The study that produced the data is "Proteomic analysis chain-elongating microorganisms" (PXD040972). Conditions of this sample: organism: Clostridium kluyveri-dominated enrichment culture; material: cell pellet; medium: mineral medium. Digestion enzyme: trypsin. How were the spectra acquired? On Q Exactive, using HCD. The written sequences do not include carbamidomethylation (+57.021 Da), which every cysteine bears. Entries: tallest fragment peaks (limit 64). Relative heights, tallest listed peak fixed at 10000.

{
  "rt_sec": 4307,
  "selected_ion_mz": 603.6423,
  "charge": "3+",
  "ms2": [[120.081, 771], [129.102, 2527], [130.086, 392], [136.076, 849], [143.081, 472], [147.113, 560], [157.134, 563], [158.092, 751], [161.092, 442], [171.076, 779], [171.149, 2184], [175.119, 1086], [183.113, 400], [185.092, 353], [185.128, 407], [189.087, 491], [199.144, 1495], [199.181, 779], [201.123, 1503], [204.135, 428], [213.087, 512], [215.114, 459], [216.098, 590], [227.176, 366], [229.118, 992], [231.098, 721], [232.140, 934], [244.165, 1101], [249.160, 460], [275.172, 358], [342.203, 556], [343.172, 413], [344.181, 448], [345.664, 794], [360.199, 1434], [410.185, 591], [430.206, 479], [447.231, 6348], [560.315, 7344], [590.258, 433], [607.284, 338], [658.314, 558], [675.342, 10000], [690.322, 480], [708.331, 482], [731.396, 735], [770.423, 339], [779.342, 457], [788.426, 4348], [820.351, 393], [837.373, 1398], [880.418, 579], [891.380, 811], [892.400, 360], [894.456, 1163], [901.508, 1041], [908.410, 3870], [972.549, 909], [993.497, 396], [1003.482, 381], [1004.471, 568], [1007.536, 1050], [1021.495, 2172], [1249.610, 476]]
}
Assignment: KYSNNTEALLDLSQGR
Conf.: 99%
Modified residues: none
Elemental formula: C76H125N23O28
Calculated mass: 1807.9064 Da
Precursor mass error: -0.8 ppm
Matched intensity: 77%
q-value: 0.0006
Precursor neutral mass: 1807.905 Da
Fragment assignments: y1 = 175.12; y2 = 232.14; y3 = 360.20; y4 = 447.23; y5 = 560.32; y6 = 675.34; y7 = 788.43; y8 = 901.51; y9 = 972.55; b5 = 607.28; b6 = 708.33; b7 = 837.37; b8 = 908.41; b9 = 1021.50; b11 = 1249.61; y1-NH3 = 158.09; y2-NH3 = 215.11; y3-NH3 = 343.17; y4-NH3 = 430.21; y6-NH3 = 658.31; b5-NH3 = 590.26; b6-H2O = 690.32; b6-H2O++ = 345.66; b7-NH3 = 820.35; b7-H2O++ = 410.19; b8-NH3 = 891.38; b9-H2O = 1003.48; b9-NH3 = 1004.47; a8 = 880.42; a9 = 993.50; AL-CO internal = 157.13; LS-H2O internal = 183.11; AL internal = 185.13; LL-CO internal = 199.18; LS internal = 201.12; TE-H2O internal = 213.09; NT internal = 216.10; LL internal = 227.18; LD internal = 229.12; TE internal = 231.10; LLD internal = 342.20; imm(Y) = 136.08